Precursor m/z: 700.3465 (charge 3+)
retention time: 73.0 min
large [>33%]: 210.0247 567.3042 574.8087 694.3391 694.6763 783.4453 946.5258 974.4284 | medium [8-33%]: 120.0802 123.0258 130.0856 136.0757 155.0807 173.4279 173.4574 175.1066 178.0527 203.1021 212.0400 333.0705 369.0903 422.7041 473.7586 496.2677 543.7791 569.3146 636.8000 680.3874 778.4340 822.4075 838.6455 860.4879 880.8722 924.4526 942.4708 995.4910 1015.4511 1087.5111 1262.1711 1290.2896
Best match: QAQQER(+6)DELADEIANSSGK(+4) (prob. 90%)
Modified residues: a heavy SILAC label on R6 and a SILAC label on K19
Chemical formula: C77[13C]6H133[2H]4N27O36
Theoretical neutral mass: 2098.0172 Da
Error: +0.2 ppm
Cleavages seen: 6 of 18
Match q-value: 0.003
Protein: Myosin-9 (MYH9, P35579)
Protein's organism: Homo sapiens
Order taken from the database: Q1-Q4, E5-L9, D11-E12, N15-K19
Annotated peaks: 496.2677 y5; 567.3042 y6 +A; 680.3874 y7 +I; 924.4526 y9 +DE; 995.4910 y10 +A; 822.4075 y15²⁺; 422.7041 b7-H2O²⁺; 974.4284 b8-NH3; 1087.5111 b9-NH3; 636.8000 b11-H2O²⁺; 694.3391 precursor-H2O³⁺; 694.6763 precursor-NH3³⁺

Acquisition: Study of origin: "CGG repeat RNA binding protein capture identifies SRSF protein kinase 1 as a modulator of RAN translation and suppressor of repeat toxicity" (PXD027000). Sample origin: Homo sapiens. The study captures proteins bound to CGG repeat RNA inside cells to find regulators of repeat-associated non-AUG (RAN) translation in FXTAS. HEK293T cells were SILAC-labelled, with light cells expressing a PP7-tagged AUG-nLuc control RNA, medium cells a CGG100 repeat RNA and heavy cells a GGGGCC70 repeat RNA. Tagged RNAs were pulled down via FLAG-tagged PP7 coat protein under basal conditions or after thapsigargin-induced stress, in two independent experiments. The digestion used trypsin. Mass spectrometer Orbitrap Fusion, fragmentation HCD.